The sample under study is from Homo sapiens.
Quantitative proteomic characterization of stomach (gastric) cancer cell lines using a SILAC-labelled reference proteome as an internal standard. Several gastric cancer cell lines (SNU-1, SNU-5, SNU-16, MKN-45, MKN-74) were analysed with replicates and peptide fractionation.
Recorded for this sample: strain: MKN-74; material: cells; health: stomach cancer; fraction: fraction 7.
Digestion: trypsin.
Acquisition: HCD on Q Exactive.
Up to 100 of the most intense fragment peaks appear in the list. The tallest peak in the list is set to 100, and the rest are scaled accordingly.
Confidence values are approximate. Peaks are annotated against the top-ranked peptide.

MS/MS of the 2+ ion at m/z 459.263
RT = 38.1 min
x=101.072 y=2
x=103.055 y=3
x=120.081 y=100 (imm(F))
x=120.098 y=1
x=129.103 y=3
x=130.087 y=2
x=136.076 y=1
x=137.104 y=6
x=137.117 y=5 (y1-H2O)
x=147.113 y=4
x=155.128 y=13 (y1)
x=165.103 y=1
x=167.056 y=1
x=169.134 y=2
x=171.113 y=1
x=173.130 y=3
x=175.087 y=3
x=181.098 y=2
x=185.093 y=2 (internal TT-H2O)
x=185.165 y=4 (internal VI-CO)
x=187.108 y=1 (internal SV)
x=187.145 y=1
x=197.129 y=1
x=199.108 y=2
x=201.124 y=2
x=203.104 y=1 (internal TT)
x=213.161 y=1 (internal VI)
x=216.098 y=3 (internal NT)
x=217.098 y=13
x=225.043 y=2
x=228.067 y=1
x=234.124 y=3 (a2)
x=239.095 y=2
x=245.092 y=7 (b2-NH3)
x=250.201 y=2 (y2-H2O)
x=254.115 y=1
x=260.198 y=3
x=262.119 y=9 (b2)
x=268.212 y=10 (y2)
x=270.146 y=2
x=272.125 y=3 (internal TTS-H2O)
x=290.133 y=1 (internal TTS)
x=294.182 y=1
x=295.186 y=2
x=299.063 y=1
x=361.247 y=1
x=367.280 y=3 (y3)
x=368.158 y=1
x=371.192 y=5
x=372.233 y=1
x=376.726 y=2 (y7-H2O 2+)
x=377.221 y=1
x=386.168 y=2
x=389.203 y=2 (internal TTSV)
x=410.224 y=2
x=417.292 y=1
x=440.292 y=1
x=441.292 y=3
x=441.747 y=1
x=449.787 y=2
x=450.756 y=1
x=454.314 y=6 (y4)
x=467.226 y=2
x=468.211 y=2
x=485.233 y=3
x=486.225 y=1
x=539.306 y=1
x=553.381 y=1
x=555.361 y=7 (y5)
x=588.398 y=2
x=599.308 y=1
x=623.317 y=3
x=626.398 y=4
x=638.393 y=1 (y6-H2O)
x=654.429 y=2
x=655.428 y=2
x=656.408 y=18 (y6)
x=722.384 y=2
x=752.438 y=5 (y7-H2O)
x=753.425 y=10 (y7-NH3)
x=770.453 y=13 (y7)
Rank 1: FNTTSVIK[+8.0142] 0.99
Mods: a heavy SILAC label on K8
Explained intensity: 66%
Bonds covered: 7 of 7
From protein: 116 kDa U5 small nuclear ribonucleoprotein component (EFTUD2, Q15029)